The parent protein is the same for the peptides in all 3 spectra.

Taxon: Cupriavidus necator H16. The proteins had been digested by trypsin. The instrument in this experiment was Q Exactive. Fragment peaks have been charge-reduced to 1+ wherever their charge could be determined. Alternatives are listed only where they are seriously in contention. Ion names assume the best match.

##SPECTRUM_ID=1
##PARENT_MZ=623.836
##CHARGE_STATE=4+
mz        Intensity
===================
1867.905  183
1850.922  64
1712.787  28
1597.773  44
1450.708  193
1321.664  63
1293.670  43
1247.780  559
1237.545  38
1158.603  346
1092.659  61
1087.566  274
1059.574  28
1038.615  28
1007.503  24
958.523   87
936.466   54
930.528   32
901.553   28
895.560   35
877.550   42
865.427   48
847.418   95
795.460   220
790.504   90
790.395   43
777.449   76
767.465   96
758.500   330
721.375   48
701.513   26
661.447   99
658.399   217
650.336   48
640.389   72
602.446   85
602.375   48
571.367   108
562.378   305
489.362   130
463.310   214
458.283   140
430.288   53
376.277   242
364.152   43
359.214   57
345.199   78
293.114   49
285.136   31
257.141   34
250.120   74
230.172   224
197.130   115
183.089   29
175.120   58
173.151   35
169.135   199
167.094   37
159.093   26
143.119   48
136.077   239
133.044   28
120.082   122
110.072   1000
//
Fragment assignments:
mz,ion
376.277,y1
463.310,y2
562.378,y3
661.447,y4
758.500,y5
895.560,y6
359.214,b1
458.283,b2
571.367,b3
658.399,b4
795.460,b5
958.523,b6
1087.566,b7
1158.603,b8
1321.664,b9
1450.708,b10
1597.773,b11
877.550,y6-H2O
640.389,b4-H2O
777.449,b5-H2O
790.395,b11-H2O++
430.288,a2
767.465,a5
930.528,a6
1059.574,a7
1293.670,a9
169.135,internal PV-CO
197.130,internal PV
257.141,internal FH-CO
285.136,internal FH
293.114,internal YE
364.152,internal YEA
110.072,imm(H)
120.082,imm(F)
136.077,imm(Y)
230.172,intact tag
Proposed peptide: [TMT6plex]-EVLSHYEAYEFHPVVSK[TMT6plex] - very strong, 99%

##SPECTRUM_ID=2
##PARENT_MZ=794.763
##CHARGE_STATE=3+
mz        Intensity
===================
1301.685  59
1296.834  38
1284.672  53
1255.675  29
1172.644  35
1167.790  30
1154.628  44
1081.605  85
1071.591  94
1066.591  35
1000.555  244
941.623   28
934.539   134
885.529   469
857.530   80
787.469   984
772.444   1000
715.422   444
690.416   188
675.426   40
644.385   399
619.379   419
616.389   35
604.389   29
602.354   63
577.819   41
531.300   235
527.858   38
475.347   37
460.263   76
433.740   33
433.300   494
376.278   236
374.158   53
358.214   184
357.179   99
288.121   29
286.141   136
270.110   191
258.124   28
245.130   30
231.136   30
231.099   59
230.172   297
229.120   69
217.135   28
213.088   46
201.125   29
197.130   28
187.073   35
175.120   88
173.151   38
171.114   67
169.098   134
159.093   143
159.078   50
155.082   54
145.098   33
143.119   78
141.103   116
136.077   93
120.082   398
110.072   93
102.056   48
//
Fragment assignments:
mz,ion
376.278,y1
433.300,y2
619.379,y3
690.416,y4
787.469,y5
934.539,y6
1081.605,y7
460.263,b2
531.300,b3
644.385,b4
715.422,b5
772.444,b6
885.529,b7
1000.555,b8
1071.591,b9
1172.644,b10
1301.685,b11
602.354,y3-NH3
1154.628,b10-H2O
616.389,a4
857.530,a7
141.103,internal PA-CO
143.119,internal GI-CO
159.078,internal DA-CO
169.098,internal PA
171.114,internal GI
187.073,internal DA
201.125,internal ID-CO
213.088,internal TE-H2O
217.135,internal FP-CO
229.120,internal ID
231.099,internal TE
245.130,internal FP
258.124,internal AW
270.110,internal DAT-H2O
286.141,internal GID
288.121,internal DAT
357.179,internal AGID
102.056,imm(E)
120.082,imm(F)
159.093,imm(W)
230.172,intact tag
Proposed peptide: [TMT6plex]-ETALAGIDATEFFPAWGK[TMT6plex] - very strong, 99%

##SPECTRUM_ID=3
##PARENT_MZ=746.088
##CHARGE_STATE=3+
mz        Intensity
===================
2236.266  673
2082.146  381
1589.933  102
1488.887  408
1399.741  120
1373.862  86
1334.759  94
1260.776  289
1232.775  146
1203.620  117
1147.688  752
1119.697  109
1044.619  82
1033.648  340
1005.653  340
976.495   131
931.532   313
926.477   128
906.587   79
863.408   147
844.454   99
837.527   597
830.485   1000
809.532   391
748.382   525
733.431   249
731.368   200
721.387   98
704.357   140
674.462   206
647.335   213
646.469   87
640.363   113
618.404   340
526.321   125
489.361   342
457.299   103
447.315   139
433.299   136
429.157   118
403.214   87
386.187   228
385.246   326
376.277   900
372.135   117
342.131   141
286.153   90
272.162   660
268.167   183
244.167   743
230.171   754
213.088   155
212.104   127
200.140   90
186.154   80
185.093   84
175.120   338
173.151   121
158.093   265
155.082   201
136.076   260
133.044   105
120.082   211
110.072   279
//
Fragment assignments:
mz,ion
175.120,y1
403.214,y3
647.335,y5
748.382,y6
863.408,y7
976.495,y8
1203.620,y10
1399.741,y12
674.462,b2
837.527,b3
1033.648,b5
1147.688,b6
1260.776,b7
1373.862,b8
1488.887,b9
1589.933,b10
158.093,y1-NH3
386.187,y3-NH3
646.469,a2
809.532,a3
1005.653,a5
1119.697,a6
1232.775,a7
2236.266,prec
120.082,imm(F)
136.076,imm(Y)
230.171,intact tag
Proposed peptide: [TMT6plex]-SK[TMT6plex]YPVNLLDTPFPMR - very strong, 99%

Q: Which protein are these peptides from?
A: Isoleucine--tRNA ligase (ileS, Q0K7A0).

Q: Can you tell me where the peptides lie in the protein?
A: SKYPVNLLDTPFPMR (12-26), ETALAGIDATEFFPAWGK (457-474), EVLSHYEAYEFHPVVSK (733-749).

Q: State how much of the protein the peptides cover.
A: Coverage = 50/964 residues = 5%.